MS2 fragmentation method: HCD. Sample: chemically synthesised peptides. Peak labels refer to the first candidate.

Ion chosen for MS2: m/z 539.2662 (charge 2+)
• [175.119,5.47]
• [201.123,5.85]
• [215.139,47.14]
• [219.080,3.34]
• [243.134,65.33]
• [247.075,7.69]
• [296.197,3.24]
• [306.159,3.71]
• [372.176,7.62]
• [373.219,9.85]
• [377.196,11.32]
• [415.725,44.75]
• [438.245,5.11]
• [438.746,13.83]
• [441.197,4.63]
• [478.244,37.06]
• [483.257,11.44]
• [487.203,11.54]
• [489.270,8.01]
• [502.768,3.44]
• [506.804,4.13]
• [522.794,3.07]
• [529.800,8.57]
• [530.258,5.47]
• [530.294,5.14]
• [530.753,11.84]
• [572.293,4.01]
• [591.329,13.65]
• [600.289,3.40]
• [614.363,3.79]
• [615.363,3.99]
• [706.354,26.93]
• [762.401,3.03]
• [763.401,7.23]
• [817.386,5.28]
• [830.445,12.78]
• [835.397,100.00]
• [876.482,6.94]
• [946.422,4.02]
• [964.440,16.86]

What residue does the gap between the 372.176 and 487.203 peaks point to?
The gap amounts to 115.027; the matching residue is aspartate (D) at residue mass 115.027.

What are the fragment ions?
{"175.119": "y1 +R", "306.159": "y2 +M", "377.196": "y3 +A", "478.244": "y4 +T", "591.329": "y5 +I", "706.354": "y6 +D", "835.397": "y7 +E", "964.440": "y8 +E", "243.134": "b2 +LE", "372.176": "b3 +E", "487.203": "b4 +D", "600.289": "b5 +I", "817.386": "y7-18", "946.422": "y8-18", "215.139": "a2", "572.293": "a5", "530.258": "parent-18^2", "530.753": "parent-17^2"}

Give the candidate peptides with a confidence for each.
#1 LEEDITAMR - 0.99

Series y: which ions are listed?
y1, y2, y3, y4, y5, y6, y7 and y8.

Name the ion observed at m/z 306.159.
At m/z 306.159: y2, corresponding to the last 2 residues (MR), charge 1+.

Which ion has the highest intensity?
That's y7 at m/z 835.397, in other words the last 7 residues (EDITAMR), charge 1+.

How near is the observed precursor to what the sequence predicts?
A theoretical m/z of 539.2659 puts the error at +0.6 ppm.